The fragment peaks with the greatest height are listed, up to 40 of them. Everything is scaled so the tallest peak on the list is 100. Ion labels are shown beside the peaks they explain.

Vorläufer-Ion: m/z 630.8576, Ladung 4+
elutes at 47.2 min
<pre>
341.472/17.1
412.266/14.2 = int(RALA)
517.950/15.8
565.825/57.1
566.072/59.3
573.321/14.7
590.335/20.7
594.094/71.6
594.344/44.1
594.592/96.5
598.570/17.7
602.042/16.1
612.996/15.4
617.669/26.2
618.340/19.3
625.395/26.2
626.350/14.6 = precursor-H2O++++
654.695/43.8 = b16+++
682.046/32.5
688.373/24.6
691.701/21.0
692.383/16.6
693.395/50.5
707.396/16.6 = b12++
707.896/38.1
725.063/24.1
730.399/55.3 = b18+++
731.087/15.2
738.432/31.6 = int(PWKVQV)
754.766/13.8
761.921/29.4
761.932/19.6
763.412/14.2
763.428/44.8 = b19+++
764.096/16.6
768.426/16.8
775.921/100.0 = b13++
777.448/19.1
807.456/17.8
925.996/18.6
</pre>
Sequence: (ac)-ALWRAYQRALAAHPWKVQVLT
Certainty: probable
Modified residues: acetylation on the N-terminus | Molecular formula: C119H182N34O27 | Error: +3.9 ppm | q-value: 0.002 | Neutral mass: 2519.401 Da | Order taken from the database: A1-A12, P14-K16, V17-Q18, L20-T21

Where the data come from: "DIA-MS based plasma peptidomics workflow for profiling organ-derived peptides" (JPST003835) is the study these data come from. The sample comes from Mus musculus. Experimental condition: material: liver; extract: endogenous peptide extract. Keep in mind that nobody digested this sample with a protease before measuring it. Instrument for these spectra: timsTOF HT.